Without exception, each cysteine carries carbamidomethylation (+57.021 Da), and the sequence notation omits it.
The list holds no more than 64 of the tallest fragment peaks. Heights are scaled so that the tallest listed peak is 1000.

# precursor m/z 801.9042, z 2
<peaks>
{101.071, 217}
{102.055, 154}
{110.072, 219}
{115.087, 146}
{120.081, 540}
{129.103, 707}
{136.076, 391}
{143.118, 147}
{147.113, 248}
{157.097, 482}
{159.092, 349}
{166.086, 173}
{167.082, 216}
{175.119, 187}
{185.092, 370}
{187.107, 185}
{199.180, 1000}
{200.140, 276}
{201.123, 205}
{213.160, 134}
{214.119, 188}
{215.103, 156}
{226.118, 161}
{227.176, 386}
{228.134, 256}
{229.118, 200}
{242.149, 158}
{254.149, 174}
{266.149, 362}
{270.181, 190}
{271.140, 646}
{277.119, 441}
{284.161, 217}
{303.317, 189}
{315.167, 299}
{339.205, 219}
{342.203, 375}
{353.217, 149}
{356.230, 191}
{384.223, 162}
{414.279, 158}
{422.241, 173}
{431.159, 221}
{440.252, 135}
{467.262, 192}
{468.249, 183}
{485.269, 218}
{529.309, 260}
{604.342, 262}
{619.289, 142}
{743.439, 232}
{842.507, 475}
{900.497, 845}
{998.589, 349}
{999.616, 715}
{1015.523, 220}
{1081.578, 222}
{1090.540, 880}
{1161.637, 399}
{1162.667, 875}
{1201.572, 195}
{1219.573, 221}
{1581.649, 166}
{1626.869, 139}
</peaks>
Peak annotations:
102.055	Imm-E
120.081	Imm-F
129.103	a2
147.113	y1
157.097	b2
271.140	b3
356.230	a4
384.223	b4
619.289	y5
1090.540	y9
1201.572	y10-H2O
1219.573	y10
Proposed peptide: GVNIEPFNIDDEIK
Posterior probability: 90%
PTMs: none
Molecular formula: C71H111N17O25
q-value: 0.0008
Order not shown by the fragments: G1-V2, P6-I9, D10-I13

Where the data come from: Cleavage enzyme: trypsin. Fragmented using HCD.